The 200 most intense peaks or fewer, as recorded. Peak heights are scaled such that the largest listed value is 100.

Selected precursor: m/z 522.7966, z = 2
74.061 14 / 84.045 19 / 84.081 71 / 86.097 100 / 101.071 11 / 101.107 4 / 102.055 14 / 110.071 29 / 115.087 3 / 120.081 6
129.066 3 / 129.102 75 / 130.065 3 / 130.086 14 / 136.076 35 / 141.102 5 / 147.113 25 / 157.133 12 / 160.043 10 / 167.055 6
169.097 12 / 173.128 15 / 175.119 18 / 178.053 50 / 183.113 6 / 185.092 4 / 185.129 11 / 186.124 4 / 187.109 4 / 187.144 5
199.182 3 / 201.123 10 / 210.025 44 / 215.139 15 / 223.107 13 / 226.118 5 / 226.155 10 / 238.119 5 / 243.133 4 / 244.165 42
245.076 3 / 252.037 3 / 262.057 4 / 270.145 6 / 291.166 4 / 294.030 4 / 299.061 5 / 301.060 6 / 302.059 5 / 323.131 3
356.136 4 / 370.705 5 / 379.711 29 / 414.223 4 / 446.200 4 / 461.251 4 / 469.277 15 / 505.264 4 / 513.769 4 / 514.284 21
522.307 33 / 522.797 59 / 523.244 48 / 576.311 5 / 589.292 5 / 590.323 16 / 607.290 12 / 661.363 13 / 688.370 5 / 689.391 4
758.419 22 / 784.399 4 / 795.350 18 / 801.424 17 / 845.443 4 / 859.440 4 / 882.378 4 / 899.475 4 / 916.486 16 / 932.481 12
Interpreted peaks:
y1 +K	147.11
y2 +P	244.17
y4 +PQ	469.28
y8	916.49
b2 +KG	186.12
b5 +YNL	576.31
b7 +PQ	801.42
y1-H2O	129.10
y1-NH3	130.09
y2-H2O	226.16
b2-NH3	169.10
b4-NH3	446.20
b7-NH3	784.40
a1	101.11
precursor-NH3++	514.28
precursor++	522.80
imm Q-NH3	84.05
imm K-NH3	84.08
imm L/I	86.10
imm Q	101.07
imm Y	136.08
Candidate: KGYNLPQPK [firm, 99%]
Modified residues: none
Chemical formula: C48H77N13O13
Calculated monoisotopic mass: 1043.5764 Da
Precursor mass error: +2.2 ppm
Cleavages seen: 5 of 8
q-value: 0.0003
Protein match: Large ribosomal subunit protein uL4 (RpL4, P09180)
Organism: Drosophila melanogaster
Neutral mass: 1043.579 Da
Order taken from the database: Y3-L5, P6-Q7
Likely also present: LSSPATLNSR, 2+, precursor 523.28. Ions: y1 175.12, b2 201.12, y5 590.32, y6 661.36, y7 758.42, y8 845.44, y9 932.48

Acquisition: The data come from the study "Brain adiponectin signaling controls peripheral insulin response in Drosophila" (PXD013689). This sample is of Drosophila melanogaster origin. Conditions of this sample: material: whole larvae lysate; extract: anti-Myc immunoprecipitation. Enzymatic digestion was performed using trypsin. The mass spectrometer was Q Exactive.